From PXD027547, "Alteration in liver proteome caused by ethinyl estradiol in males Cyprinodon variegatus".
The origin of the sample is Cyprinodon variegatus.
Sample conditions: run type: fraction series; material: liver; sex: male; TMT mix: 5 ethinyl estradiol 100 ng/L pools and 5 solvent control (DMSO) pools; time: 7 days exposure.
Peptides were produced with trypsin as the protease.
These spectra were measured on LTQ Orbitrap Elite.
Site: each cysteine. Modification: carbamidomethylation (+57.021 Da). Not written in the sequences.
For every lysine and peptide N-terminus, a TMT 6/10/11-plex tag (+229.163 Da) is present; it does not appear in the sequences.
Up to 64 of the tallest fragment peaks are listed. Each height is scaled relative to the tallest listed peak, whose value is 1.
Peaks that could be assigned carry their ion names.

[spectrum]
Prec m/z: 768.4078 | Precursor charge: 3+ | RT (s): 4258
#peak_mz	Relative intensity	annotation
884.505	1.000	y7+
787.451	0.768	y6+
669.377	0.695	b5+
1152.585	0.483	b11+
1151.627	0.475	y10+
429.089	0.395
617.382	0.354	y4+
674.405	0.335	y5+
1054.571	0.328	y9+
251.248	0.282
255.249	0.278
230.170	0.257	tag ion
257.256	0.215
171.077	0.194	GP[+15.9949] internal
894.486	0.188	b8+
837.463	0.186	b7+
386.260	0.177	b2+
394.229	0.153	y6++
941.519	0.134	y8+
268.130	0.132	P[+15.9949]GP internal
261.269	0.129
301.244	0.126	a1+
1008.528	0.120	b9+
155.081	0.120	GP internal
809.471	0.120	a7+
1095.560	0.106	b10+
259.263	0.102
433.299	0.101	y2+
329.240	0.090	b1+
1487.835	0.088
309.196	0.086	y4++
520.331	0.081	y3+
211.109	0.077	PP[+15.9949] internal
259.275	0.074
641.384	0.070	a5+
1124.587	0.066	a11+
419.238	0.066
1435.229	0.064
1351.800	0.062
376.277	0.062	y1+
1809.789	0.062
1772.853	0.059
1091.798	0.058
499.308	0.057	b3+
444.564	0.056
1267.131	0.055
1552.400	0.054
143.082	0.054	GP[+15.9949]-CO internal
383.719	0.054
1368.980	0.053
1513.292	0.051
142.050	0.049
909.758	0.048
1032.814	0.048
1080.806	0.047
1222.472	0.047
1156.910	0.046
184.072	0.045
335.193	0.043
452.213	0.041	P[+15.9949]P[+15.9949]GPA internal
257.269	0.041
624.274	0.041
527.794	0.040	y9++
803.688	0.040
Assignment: VGP[+15.9949]P[+15.9949]GPAGNSGPP[+15.9949]GPP[+15.9949]GPSGK, 75%